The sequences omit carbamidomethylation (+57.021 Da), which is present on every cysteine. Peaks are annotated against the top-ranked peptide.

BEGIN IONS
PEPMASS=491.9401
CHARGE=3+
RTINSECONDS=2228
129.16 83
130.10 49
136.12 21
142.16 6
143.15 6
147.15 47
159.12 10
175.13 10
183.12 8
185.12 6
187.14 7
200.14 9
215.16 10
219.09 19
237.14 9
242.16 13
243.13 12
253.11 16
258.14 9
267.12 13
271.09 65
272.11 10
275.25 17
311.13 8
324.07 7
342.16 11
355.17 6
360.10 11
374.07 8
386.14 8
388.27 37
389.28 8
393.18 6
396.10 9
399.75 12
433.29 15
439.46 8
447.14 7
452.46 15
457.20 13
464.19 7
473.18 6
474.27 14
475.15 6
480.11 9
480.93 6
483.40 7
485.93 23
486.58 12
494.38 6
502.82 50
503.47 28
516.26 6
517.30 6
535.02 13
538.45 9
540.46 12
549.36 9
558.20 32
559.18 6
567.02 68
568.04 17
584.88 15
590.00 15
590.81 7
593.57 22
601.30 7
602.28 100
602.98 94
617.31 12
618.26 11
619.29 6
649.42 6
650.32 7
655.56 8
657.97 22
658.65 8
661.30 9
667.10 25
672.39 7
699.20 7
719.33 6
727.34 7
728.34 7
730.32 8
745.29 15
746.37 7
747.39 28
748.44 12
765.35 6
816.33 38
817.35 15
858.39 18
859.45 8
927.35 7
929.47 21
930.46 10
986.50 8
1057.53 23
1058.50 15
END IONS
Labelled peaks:
147.15 → y1
275.25 → y2
388.27 → y3
650.32 → y5
747.39 → y6
452.46 → y7²⁺
502.82 → y8²⁺
567.02 → y9²⁺
602.28 → y10²⁺
667.10 → y11²⁺
142.16 → b1
271.09 → b2
342.16 → b3
727.34 → b6
129.16 → y1-H2O
253.11 → b2-H2O
324.07 → b3-H2O
355.17 → b6-H2O²⁺
389.28 → y3+i
748.44 → y6+i
Suggested sequence: [Formyl]-LEAQTRPFDLKK, probability 0.85
Modifications: formylation on the N-terminus
Precursor error: -0.2 ppm
Matched intensity: 38%
From protein: Myosin-7 (MYH7, P12883)
Organism: Homo sapiens
Measured neutral mass: 1472.798 Da

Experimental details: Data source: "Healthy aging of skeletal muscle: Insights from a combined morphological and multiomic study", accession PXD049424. Sample species: Homo sapiens. Conditions of this sample: material: skeletal muscle biopsy; clinical group: healthy (no neuromuscular disorder); extract: whole tissue protein lysate, tryptic digest. Enzyme used for proteolysis: trypsin. Fragmentation by HCD; spectra measured on Orbitrap Fusion Lumos. Low-resolution MS/MS; allow 0.5 m/z on fragment masses.